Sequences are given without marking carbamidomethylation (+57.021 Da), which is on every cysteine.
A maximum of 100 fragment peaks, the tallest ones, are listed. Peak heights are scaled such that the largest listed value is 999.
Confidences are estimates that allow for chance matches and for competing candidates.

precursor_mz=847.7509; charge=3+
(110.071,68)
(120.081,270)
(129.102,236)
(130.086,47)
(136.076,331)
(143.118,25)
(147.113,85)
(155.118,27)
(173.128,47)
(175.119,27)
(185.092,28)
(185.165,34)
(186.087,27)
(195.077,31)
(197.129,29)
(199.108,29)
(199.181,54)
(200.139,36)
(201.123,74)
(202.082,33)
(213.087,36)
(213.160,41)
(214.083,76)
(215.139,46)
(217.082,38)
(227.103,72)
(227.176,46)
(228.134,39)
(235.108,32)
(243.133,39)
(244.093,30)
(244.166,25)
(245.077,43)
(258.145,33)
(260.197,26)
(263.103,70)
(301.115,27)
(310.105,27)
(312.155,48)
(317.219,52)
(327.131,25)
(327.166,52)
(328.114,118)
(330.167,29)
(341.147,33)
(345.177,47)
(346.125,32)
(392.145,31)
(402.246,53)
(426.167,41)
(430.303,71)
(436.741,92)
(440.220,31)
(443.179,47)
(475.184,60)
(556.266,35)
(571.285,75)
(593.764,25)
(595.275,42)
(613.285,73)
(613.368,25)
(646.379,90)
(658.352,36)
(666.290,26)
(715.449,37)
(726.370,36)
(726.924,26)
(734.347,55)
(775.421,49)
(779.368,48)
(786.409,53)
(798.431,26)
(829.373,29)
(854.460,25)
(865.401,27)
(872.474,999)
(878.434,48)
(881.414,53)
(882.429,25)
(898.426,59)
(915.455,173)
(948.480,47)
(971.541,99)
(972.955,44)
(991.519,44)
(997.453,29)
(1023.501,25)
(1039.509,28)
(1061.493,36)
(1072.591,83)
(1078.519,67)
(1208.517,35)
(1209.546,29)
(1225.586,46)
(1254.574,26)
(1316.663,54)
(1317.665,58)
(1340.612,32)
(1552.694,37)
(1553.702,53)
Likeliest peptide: [Acetyl]-STIKN[Deamidated]AQEYFDETVPESELGIK, 95%
PTMs: acetylation on the N-terminus and deamidation on N5
Elemental formula: C112H173N25O42
Error: +5.5 ppm
Explained intensity: 70%
Neutral mass: 2540.231 Da
Fragment annotation: immonium F = 120.081; y1-H2O = 129.102; y1-NH3 = 130.086; immonium Y = 136.076; y1 = 147.113; int. TV-CO = 173.128; int. VP = 197.129; int. PE-CO = 199.108; int. TV = 201.123; b2-H2O = 213.087; int. TI = 215.139; int. ES = 217.082; int. PE = 227.103; int. FD-CO = 235.108; int. EL = 243.133; int. DE = 245.077; y2 = 260.197; int. FD = 263.103; int. ETV-H2O = 312.155; y3 = 317.219; int. DET-H2O = 328.114; int. ETV = 330.167; int. DET = 346.125; int. FDE = 392.145; int. YFD = 426.167; y4 = 430.303; y8 2+ = 436.741; int. PESE = 443.179; int. PESEL = 556.266; b10 2+ = 613.285; y6 = 646.379; b6 = 658.352; y7 = 775.421; b7 = 786.409; y8-H2O = 854.460; y8 = 872.474; y15 2+ = 878.434; b8-NH3 = 898.426; b8 = 915.455; y9 = 971.541; b9-NH3 = 1061.493; y10 = 1072.591; b9 = 1078.519; b10 = 1225.586; y12 = 1316.663; y12 13C = 1317.665; b11 = 1340.612; b13-H2O = 1552.694; b13-H2O 13C = 1553.702

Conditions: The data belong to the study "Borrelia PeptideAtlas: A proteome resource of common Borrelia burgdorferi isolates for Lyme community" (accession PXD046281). The sample was prepared from Borreliella burgdorferi. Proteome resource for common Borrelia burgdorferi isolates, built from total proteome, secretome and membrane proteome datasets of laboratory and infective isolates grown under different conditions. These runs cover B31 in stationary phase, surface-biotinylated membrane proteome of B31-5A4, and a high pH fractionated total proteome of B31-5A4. Conditions of this sample: run type: fraction series; strain: B31-5A4; extract: total proteome, high pH reversed-phase fractionation; fraction: fraction 12.